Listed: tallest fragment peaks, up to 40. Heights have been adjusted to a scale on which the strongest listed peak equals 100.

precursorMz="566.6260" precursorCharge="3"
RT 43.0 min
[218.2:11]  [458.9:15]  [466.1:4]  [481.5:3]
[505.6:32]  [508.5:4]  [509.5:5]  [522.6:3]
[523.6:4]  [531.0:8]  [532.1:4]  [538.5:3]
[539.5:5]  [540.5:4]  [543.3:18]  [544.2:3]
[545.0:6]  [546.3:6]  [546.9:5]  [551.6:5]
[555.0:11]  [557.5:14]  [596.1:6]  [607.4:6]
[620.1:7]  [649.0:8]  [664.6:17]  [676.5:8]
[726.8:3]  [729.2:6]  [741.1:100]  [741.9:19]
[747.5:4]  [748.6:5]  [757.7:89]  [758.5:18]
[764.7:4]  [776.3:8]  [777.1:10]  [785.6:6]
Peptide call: ALGEHLFEH(cam)FIEAK
Probability correct: 45%
Alternative assignments: ALGEHLFE(cam)HFIEAK (25%)
Fragment ions, taking the likeliest candidate:
218.2  y2
607.4  y5
539.5  y8^2
664.6  y10^2
729.2  y11^2
757.7  y12^2
505.6  y12^3
543.3  y13^3
546.3  b9^2
676.5  b11^2
741.1  b12^2
776.3  b13^2

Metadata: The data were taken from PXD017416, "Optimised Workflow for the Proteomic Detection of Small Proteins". Sample from Bacillus subtilis subsp. subtilis str. 168. Sample details: strain: 168 trp+; material: cells (intracellular proteins); extract: Lys-C digest; method: LTQ Orbitrap Elite, CID. Ion dissociation was performed by CID. Low-resolution MS/MS; allow 0.5 m/z on fragment masses.